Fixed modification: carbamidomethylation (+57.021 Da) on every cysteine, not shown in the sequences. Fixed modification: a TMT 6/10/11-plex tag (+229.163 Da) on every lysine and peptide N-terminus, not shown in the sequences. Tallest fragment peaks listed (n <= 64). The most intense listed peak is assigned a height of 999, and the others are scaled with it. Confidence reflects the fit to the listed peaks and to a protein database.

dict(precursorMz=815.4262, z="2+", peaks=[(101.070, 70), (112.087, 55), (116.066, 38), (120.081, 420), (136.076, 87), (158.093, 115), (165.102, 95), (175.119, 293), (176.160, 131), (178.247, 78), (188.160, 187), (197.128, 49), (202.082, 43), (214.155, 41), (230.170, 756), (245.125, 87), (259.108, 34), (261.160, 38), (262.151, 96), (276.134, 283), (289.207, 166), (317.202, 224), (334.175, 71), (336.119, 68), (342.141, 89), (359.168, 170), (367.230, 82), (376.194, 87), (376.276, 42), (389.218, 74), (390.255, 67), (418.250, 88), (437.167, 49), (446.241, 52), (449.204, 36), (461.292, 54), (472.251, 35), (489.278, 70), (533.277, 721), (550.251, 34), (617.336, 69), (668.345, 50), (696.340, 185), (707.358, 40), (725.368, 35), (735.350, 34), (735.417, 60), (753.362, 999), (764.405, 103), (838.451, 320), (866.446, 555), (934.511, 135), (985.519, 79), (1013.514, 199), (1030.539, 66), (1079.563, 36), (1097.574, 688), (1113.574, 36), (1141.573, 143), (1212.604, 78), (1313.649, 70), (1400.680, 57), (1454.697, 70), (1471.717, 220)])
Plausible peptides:
- STDYGIFQINSR (prob. 0.99)
Modifications: only the fixed ones | Chemical formula: C69[13C]4H113N18[15N]O23 | Explained intensity: 85% | Cleavages seen: 11 of 11 | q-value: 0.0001 | Order not shown by the fragments: none
Identified fragments: y1 +R 175.119 | y2 +S 262.151 | y3 +N 376.194 | y4 +I 489.278 | y5 +Q 617.336 | y6 +F 764.405 | y8 +GI 934.511 | y9 +Y 1097.574 | y10 +D 1212.604 | y11 +T 1313.649 | b1 +S 317.202 | b2 +T 418.250 | b3 +D 533.277 | b4 +Y 696.340 | b5 +G 753.362 | b6 +I 866.446 | b7 +F 1013.514 | b8 +Q 1141.573 | y1-NH3 158.093 | y2-NH3 245.125 | y3-NH3 359.168 | y4-NH3 472.251 | y9-H2O 1079.563 | b5-H2O 735.350 | a1 289.207 | a2 390.255 | a4 668.345 | a5 725.368 | a6 838.451 | a7 985.519 | a8 1113.574 | NS internal 202.082 | IF internal 261.160 | FQ internal 276.134 | YGI internal 334.175 | DYG internal 336.119 | IFQ internal 389.218 | TDYG internal 437.167 | GIFQ internal 446.241 | DYGI internal 449.204 | imm Q 101.070 | imm R-NH3 112.087 | imm F 120.081 | imm Y 136.076 | intact tag 230.170

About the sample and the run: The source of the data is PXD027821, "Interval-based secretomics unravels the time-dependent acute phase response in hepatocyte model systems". Taxonomy: Homo sapiens. Conditions of this sample: material: secretome (cell culture supernatant). The digestion used trypsin. Instrument = Q Exactive.